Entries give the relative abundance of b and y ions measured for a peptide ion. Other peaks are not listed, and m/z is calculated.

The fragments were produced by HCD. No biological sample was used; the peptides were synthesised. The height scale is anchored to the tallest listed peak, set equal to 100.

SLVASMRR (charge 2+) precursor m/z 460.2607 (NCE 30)
m/z:175.119 relInt:100 ann:y1, m/z:201.123 relInt:54 ann:b2, m/z:360.203 relInt:45 ann:y6++, m/z:719.398 relInt:32 ann:y6, m/z:620.330 relInt:29 ann:y5
m/z:300.192 relInt:14 ann:b3, m/z:549.293 relInt:12 ann:y4, m/z:416.745 relInt:11 ann:y7++, m/z:310.668 relInt:5 ann:y5++, m/z:462.261 relInt:4 ann:y3
m/z:832.482 relInt:4 ann:y7, m/z:275.150 relInt:2 ann:y4++, m/z:331.220 relInt:2 ann:y2, m/z:371.229 relInt:2 ann:b4, m/z:373.205 relInt:1 ann:b7++

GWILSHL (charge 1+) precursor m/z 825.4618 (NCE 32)
m/z:269.161 relInt:100 ann:y2, m/z:244.108 relInt:79 ann:b2, m/z:356.193 relInt:78 ann:y3, m/z:357.192 relInt:61 ann:b3, m/z:469.277 relInt:36 ann:y4
m/z:694.367 relInt:15 ann:b6, m/z:582.361 relInt:13 ann:y5, m/z:557.308 relInt:12 ann:b5

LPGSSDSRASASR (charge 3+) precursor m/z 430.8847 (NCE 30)
m/z:540.755 relInt:100 ann:y11++, m/z:589.281 relInt:56 ann:y12++, m/z:367.699 relInt:51 ann:y7++, m/z:512.244 relInt:16 ann:y10++, m/z:468.728 relInt:4 ann:y9++
m/z:175.119 relInt:3 ann:y1, m/z:491.257 relInt:3 ann:y5, m/z:211.144 relInt:2 ann:b2, m/z:425.212 relInt:2 ann:y8++, m/z:420.220 relInt:1 ann:y4

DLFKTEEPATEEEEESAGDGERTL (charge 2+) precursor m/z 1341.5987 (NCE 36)
m/z:575.315 relInt:100 ann:y5, m/z:229.118 relInt:52 ann:b2, m/z:863.415 relInt:33 ann:b7, m/z:605.329 relInt:31 ann:b5, m/z:376.187 relInt:26 ann:b3
m/z:734.372 relInt:21 ann:b6, m/z:905.432 relInt:20 ann:y9, m/z:389.251 relInt:15 ann:y3, m/z:747.363 relInt:15 ann:y7, m/z:818.400 relInt:12 ann:y8
m/z:1154.009 relInt:11 ann:y21++, m/z:504.282 relInt:9 ann:b4, m/z:1034.475 relInt:9 ann:y10, m/z:690.342 relInt:7 ann:y6, m/z:1163.517 relInt:7 ann:y11
m/z:1292.560 relInt:6 ann:y12, m/z:1227.543 relInt:5 ann:y22++, m/z:1421.603 relInt:4 ann:y13, m/z:518.293 relInt:3 ann:y4, m/z:910.395 relInt:3 ann:y17++
m/z:1031.504 relInt:3 ann:b9, m/z:960.467 relInt:2 ann:b8, m/z:1225.527 relInt:2 ann:b22++, m/z:1261.595 relInt:2 ann:b11, m/z:1284.085 relInt:2 ann:y23++
m/z:1550.645 relInt:2 ann:y14, m/z:1132.552 relInt:1 ann:b10

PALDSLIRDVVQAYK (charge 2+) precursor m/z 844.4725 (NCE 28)
m/z:689.888 relInt:100 ann:b13++, m/z:654.370 relInt:89 ann:b12++, m/z:646.372 relInt:60 ann:y11++, m/z:310.176 relInt:57 ann:y2, m/z:1378.769 relInt:48 ann:b13
m/z:1179.673 relInt:46 ann:b11, m/z:381.213 relInt:43 ann:y3, m/z:1307.732 relInt:35 ann:b12, m/z:509.272 relInt:31 ann:y4, m/z:147.113 relInt:25 ann:y1
m/z:397.208 relInt:25 ann:b4, m/z:1541.832 relInt:23 ann:b14, m/z:981.536 relInt:20 ann:b9, m/z:760.428 relInt:18 ann:y13++, m/z:1080.605 relInt:17 ann:b10
m/z:608.340 relInt:16 ann:y5, m/z:707.409 relInt:15 ann:y6, m/z:590.340 relInt:13 ann:b11++, m/z:771.420 relInt:13 ann:b14++, m/z:1291.737 relInt:13 ann:y11
m/z:540.806 relInt:12 ann:b10++, m/z:491.272 relInt:11 ann:b9++, m/z:169.097 relInt:10 ann:b2, m/z:822.436 relInt:10 ann:y7, m/z:597.324 relInt:9 ann:b6
m/z:795.946 relInt:9 ann:y14++, m/z:978.537 relInt:9 ann:y8, m/z:866.509 relInt:8 ann:b8, m/z:1406.764 relInt:8 ann:y12, m/z:282.181 relInt:7 ann:b3
m/z:1091.621 relInt:7 ann:y9, m/z:703.886 relInt:6 ann:y12++, m/z:710.408 relInt:4 ann:b7, m/z:1204.705 relInt:3 ann:y10, m/z:484.240 relInt:2 ann:b5
m/z:1519.848 relInt:2 ann:y13

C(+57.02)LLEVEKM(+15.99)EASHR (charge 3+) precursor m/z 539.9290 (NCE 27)
m/z:672.832 relInt:100 ann:y11++, m/z:616.290 relInt:32 ann:y10++, m/z:274.122 relInt:24 ann:b2, m/z:551.769 relInt:20 ann:y9++, m/z:387.206 relInt:9 ann:b3
m/z:729.375 relInt:9 ann:y12++, m/z:502.235 relInt:8 ann:y8++, m/z:470.247 relInt:6 ann:y4, m/z:175.119 relInt:5 ann:y1, m/z:437.714 relInt:5 ann:y7++
m/z:599.290 relInt:5 ann:y5, m/z:746.325 relInt:5 ann:y6, m/z:399.210 relInt:4 ann:y3, m/z:516.249 relInt:4 ann:b4, m/z:373.666 relInt:3 ann:y6++
m/z:312.178 relInt:1 ann:y2, m/z:874.420 relInt:1 ann:y7

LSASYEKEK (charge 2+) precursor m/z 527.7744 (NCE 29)
m/z:854.425 relInt:100 ann:y7, m/z:941.457 relInt:92 ann:y8, m/z:471.232 relInt:80 ann:y8++, m/z:783.388 relInt:59 ann:y6, m/z:201.123 relInt:46 ann:b2
m/z:427.716 relInt:39 ann:y7++, m/z:696.356 relInt:26 ann:y5, m/z:404.250 relInt:16 ann:y3, m/z:533.293 relInt:14 ann:y4, m/z:392.198 relInt:13 ann:y6++
m/z:147.113 relInt:12 ann:y1, m/z:908.436 relInt:6 ann:b8, m/z:276.155 relInt:5 ann:y2, m/z:359.193 relInt:5 ann:b4, m/z:272.160 relInt:2 ann:b3
m/z:348.682 relInt:2 ann:y5++, m/z:522.256 relInt:1 ann:b5

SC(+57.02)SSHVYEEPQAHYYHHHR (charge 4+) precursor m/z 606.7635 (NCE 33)
m/z:673.318 relInt:100 ann:y10++, m/z:883.893 relInt:55 ann:y13++, m/z:449.215 relInt:43 ann:y10+++, m/z:912.422 relInt:29 ann:y6, m/z:933.427 relInt:29 ann:y14++
m/z:525.244 relInt:26 ann:y7++, m/z:560.763 relInt:26 ann:y8++, m/z:726.328 relInt:26 ann:y17+++, m/z:749.359 relInt:26 ann:y5, m/z:668.307 relInt:23 ann:y15+++
m/z:658.261 relInt:22 ann:b6, m/z:248.070 relInt:21 ann:b2, m/z:312.178 relInt:21 ann:y2, m/z:175.119 relInt:20 ann:y1, m/z:802.361 relInt:20 ann:y12++
m/z:559.193 relInt:17 ann:b5, m/z:950.367 relInt:17 ann:b8, m/z:586.296 relInt:16 ann:y4, m/z:1079.410 relInt:15 ann:b9, m/z:624.792 relInt:12 ann:y9++
m/z:779.672 relInt:11 ann:y18+++, m/z:1049.481 relInt:11 ann:y7, m/z:737.840 relInt:10 ann:y11++, m/z:821.325 relInt:10 ann:b7, m/z:225.122 relInt:9 ann:y3++
m/z:456.715 relInt:8 ann:y6++, m/z:659.272 relInt:7 ann:b16+++, m/z:280.100 relInt:6 ann:b5++, m/z:1120.518 relInt:6 ann:y8, m/z:697.317 relInt:3 ann:y16+++
m/z:374.178 relInt:2 ann:y8+++